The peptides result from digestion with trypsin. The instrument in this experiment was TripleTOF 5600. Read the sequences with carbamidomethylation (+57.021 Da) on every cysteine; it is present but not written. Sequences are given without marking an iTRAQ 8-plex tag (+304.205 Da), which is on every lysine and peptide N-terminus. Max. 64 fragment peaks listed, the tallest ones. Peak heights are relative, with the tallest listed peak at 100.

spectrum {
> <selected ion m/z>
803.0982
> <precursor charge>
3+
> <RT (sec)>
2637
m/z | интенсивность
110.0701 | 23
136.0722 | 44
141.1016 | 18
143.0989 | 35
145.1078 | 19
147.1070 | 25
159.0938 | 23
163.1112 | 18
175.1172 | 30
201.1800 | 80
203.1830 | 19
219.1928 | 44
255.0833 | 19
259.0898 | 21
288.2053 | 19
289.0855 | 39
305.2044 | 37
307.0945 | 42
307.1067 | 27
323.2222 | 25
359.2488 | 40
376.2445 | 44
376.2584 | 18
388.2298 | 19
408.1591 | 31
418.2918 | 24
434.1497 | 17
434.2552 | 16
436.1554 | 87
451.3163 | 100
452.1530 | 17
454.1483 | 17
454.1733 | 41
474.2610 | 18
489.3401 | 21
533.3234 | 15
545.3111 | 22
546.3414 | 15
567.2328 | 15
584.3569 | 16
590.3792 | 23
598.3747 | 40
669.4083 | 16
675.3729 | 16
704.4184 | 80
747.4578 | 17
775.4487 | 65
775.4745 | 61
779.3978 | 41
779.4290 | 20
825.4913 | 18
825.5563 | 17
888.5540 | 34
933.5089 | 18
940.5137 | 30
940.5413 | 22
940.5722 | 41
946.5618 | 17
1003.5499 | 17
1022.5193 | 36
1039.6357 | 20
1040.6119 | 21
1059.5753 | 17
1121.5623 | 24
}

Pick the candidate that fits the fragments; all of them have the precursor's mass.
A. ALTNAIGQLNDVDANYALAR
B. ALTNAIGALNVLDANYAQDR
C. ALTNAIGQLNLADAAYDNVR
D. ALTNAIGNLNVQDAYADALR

Answer: D (ALTNAIGNLNVQDAYADALR). For the b and y ions, the match counts are 7 for A, 7 for B, 8 for C and 12 for D.

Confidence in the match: 0.99
Fragment annotation:
- 136.0722: Imm-Y
- 175.1172: y1
- 288.2053: y2
- 376.2445: b1
- 474.2610: y4
- 489.3401: b2
- 545.3111: y5
- 590.3792: b3
- 704.4184: b4
- 747.4578: a5
- 775.4487: b5
- 779.3978: y7
- 888.5540: b6
- 1121.5623: y10